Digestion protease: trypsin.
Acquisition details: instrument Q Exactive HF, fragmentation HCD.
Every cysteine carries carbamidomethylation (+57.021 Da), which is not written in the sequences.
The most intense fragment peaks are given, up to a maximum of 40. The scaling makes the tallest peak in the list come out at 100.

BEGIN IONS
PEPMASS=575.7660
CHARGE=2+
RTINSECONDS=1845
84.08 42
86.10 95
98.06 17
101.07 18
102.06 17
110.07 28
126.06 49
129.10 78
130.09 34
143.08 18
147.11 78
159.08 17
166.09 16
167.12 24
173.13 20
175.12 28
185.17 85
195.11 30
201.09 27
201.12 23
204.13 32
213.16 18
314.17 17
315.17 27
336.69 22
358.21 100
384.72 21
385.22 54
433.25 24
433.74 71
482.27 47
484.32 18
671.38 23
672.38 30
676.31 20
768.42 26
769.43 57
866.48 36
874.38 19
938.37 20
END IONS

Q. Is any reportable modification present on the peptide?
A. The answer is yes: oxidation on M4.

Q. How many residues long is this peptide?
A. Residues: 11.

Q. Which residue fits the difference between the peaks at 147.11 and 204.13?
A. The gap amounts to 57.02; the matching residue is glycine (G) at residue mass 57.02.

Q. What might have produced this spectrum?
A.
1) VLDM[+15.9949]CSAPGGK (confident)

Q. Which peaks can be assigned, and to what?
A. 84.08 immonium K-NH3, 86.10 immonium L/I, 129.10 y1-H2O, 130.09 y1-NH3, 147.11 y1, 185.17 a2, 204.13 y2, 213.16 b2, 358.21 y4, 676.31 y7, 874.38 y9-CH4SO, 938.37 y9